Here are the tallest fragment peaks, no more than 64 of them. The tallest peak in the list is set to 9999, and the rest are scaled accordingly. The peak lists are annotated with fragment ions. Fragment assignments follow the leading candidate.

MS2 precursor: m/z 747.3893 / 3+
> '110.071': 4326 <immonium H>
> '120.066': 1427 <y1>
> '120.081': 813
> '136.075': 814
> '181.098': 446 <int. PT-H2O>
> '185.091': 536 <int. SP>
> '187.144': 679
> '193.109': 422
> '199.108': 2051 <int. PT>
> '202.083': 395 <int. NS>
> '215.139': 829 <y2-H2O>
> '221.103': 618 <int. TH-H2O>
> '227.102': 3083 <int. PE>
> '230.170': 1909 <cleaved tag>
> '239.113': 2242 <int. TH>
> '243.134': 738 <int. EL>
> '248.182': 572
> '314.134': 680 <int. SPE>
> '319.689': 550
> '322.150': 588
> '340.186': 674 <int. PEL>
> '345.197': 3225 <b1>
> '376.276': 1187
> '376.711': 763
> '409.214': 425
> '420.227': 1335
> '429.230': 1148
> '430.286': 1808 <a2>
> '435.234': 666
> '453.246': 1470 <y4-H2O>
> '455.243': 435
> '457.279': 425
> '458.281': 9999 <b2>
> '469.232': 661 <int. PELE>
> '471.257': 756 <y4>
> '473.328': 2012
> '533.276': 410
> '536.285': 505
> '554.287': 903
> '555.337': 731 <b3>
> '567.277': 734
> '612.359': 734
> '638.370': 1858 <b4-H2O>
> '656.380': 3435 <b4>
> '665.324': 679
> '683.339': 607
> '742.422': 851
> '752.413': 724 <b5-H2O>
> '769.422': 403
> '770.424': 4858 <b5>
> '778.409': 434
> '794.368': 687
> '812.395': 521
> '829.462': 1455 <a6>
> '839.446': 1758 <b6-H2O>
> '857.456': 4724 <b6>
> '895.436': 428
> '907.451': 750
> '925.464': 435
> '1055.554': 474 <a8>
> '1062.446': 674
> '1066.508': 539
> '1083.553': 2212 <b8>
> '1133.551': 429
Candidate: (+229.16)-DIPTNSPELEETLTHTIT - near certain
Mods: a TMT 6/10/11-plex tag on the N-terminus
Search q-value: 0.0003
Species: Homo sapiens
Cleavage: one end was not made by the enzyme

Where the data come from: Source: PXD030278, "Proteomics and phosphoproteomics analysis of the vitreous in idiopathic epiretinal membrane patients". The sample derives from Homo sapiens. For digestion, trypsin was used. Setup: Orbitrap Exploris 480, HCD.